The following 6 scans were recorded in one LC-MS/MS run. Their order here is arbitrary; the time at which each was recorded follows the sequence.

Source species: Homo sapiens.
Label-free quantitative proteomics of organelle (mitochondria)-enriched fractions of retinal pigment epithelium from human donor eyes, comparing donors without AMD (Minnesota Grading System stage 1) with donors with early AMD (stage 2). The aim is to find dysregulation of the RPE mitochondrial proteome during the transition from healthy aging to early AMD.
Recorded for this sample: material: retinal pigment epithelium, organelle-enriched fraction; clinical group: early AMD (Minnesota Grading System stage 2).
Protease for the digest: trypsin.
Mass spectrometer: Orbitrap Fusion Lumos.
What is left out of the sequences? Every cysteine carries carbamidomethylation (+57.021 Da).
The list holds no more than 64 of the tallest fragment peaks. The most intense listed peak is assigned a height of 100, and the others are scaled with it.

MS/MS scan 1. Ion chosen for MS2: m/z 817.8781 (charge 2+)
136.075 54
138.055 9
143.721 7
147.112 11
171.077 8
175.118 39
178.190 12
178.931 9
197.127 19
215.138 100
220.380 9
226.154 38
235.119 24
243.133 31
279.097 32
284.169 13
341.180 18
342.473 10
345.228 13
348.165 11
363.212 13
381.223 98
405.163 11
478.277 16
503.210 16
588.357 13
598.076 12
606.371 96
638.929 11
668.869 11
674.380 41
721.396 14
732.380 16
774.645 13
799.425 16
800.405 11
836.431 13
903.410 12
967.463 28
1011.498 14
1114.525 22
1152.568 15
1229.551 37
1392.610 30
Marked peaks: 147.112 -> y1 +K | 284.169 -> y2 +H | 381.223 -> y3 +P | 606.371 -> y5 +PK | 721.396 -> y6 +D | 836.431 -> y7 +D | 967.463 -> y8 +M | 1114.525 -> y9 +F | 1229.551 -> y10 +D | 1392.610 -> y11 +Y | 243.133 -> b2 +EI | 363.212 -> y3-H2O | 503.210 -> b4-H2O | 215.138 -> a2 | 226.154 -> int. PK | 235.119 -> int. PH | 279.097 -> int. YD | 341.180 -> int. DPK | 136.075 -> immonium Y
Candidate: EIYDFMDDPKPHK - confident, 99%
RT (min): 49.3

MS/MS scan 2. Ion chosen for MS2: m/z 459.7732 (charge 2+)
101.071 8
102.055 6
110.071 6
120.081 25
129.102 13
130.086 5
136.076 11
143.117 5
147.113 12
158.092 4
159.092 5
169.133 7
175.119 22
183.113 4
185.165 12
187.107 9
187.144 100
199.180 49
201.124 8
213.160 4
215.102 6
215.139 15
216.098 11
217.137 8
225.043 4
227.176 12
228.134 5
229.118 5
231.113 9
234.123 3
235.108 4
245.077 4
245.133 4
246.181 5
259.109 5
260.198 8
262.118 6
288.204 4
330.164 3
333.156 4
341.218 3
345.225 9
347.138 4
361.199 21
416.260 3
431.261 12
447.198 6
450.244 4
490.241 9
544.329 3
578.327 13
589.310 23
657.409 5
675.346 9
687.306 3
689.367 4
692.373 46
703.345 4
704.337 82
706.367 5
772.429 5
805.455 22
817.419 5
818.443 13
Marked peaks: 147.113 -> y1 +K | 246.181 -> y2 +V | 431.261 -> y4 +GQ | 578.327 -> y5 +F | 692.373 -> y6 +N | 805.455 -> y7 +L | 227.176 -> b2 +IL | 341.218 -> b3 +N | 772.429 -> b7 | 129.102 -> y1-H2O | 130.086 -> y1-NH3 | 675.346 -> y6-NH3 | 199.180 -> a2 | 333.156 -> int. FGQ | 447.198 -> int. NFGQ | 101.071 -> immonium Q | 120.081 -> immonium F
Candidate: ILNFGQVK - confident, 99%
RT (min): 56.8

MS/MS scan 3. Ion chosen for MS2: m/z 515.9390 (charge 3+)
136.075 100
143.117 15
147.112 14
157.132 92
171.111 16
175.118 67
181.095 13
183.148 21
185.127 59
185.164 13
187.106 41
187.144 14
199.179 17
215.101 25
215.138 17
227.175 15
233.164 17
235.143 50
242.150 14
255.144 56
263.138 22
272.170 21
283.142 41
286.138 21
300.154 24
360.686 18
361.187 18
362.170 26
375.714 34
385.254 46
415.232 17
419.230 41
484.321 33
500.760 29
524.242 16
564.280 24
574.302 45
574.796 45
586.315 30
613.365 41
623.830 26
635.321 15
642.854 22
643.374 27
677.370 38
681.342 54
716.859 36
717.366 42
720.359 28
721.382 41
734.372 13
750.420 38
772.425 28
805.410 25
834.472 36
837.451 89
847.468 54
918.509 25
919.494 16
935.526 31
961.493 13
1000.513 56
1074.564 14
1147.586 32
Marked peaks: 175.118 -> y1 +R | 385.254 -> y3 +PL | 484.321 -> y4 +V | 613.365 -> y5 +E | 750.420 -> y6 +H | 375.714 -> y6++ | 837.451 -> y7 +S | 419.230 -> y7++ | 1000.513 -> y8 +Y | 500.760 -> y8++ | 1147.586 -> y9 +F | 623.830 -> y10++ +V | 681.342 -> y11++ +D | 716.859 -> y12++ +A | 185.127 -> b2 +LA | 300.154 -> b3 +D | 157.132 -> a2 | 187.106 -> int. DV-CO | 215.101 -> int. DV | 286.138 -> int. ADV | 362.170 -> int. DVF | 136.075 -> immonium Y | 717.366 -> y12++ iso1
Candidate: LADVFYSHEVPLR - confident, 99%
RT (min): 72.4

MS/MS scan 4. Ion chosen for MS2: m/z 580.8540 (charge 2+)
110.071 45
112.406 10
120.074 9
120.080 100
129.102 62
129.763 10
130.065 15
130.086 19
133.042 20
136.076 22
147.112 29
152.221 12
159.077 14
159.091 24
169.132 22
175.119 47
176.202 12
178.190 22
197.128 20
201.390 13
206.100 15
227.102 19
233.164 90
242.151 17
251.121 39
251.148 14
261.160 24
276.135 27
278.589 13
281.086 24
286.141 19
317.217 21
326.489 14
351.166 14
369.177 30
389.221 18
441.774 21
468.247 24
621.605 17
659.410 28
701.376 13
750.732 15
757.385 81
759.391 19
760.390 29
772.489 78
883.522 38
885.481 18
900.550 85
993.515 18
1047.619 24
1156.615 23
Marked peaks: 147.112 -> y1 +K | 317.217 -> y3 +GL | 659.410 -> y6 +QTL | 772.489 -> y7 +L | 900.550 -> y8 +Q | 1047.619 -> y9 +F | 261.160 -> b2 +LF | 389.221 -> b3 +Q | 129.102 -> y1-H2O | 130.086 -> y1-NH3 | 883.522 -> y8-NH3 | 441.774 -> y8-H2O++ | 233.164 -> a2 | 120.080 -> immonium F
Candidate: LFQLQTLGLK - confident, 99%
RT (min): 105.6

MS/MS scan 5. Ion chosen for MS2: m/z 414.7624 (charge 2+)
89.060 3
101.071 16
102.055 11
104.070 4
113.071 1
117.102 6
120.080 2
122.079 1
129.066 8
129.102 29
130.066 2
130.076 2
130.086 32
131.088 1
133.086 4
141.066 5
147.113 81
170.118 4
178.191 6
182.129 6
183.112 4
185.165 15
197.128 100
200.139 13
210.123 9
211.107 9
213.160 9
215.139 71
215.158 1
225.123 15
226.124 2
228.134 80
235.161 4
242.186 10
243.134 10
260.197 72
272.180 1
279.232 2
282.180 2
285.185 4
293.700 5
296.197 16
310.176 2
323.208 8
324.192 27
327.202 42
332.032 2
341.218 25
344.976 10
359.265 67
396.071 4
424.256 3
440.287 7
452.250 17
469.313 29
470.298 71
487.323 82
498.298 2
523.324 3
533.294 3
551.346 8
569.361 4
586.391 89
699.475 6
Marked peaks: 147.113 -> y1 +K | 260.197 -> y2 +L | 359.265 -> y3 +V | 487.323 -> y4 +Q | 586.391 -> y5 +V | 293.700 -> y5++ | 699.475 -> y6 +L | 243.134 -> b2 +EL | 129.102 -> y1-H2O | 130.086 -> y1-NH3 | 242.186 -> y2-H2O | 469.313 -> y4-H2O | 470.298 -> y4-NH3 | 569.361 -> y5-NH3 | 285.185 -> y5-NH3++ | 225.123 -> b2-H2O | 324.192 -> b3-H2O | 452.250 -> b4-H2O | 102.055 -> a1 | 215.139 -> a2 | 185.165 -> int. LV-CO | 200.139 -> int. VQ-CO | 213.160 -> int. LV | 228.134 -> int. VQ | 327.202 -> int. VQV | 341.218 -> int. LVQ | 440.287 -> int. LVQV | 101.071 -> immonium Q | 131.088 -> y1-NH3 iso1
Candidate: ELVQVLK - confident, 99%
RT (min): 141.2

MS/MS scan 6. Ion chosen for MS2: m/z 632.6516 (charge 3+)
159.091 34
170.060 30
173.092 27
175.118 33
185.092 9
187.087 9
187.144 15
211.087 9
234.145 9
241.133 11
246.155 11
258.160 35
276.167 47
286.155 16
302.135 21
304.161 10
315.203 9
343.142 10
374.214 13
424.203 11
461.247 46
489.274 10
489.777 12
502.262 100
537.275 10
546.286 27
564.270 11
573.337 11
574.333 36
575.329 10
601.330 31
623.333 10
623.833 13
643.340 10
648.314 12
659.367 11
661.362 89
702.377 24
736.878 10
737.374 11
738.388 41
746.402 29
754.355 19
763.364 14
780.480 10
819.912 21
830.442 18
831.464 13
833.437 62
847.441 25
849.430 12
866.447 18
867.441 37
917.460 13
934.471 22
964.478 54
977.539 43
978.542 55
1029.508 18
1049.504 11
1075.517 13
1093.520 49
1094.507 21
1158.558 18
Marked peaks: 175.118 -> y1 +R | 276.167 -> y2 +T | 502.262 -> y4 +PE | 601.330 -> y5 +V | 738.388 -> y6 +H | 866.447 -> y7 +Q | 1029.508 -> y8 +Y | 736.878 -> y12++ | 537.275 -> y13+++ +H | 424.203 -> b3 +(+42.01)-MLH | 754.355 -> b6 +TTQ | 867.441 -> b7 +L | 1158.558 -> b9 +YQ | 648.314 -> b10++ +H | 849.430 -> b7-H2O | 737.374 -> b12-H2O++
Candidate: (+42.01)-MLHTTQLYQHVPETR - confident, 99%
RT (min): 63.6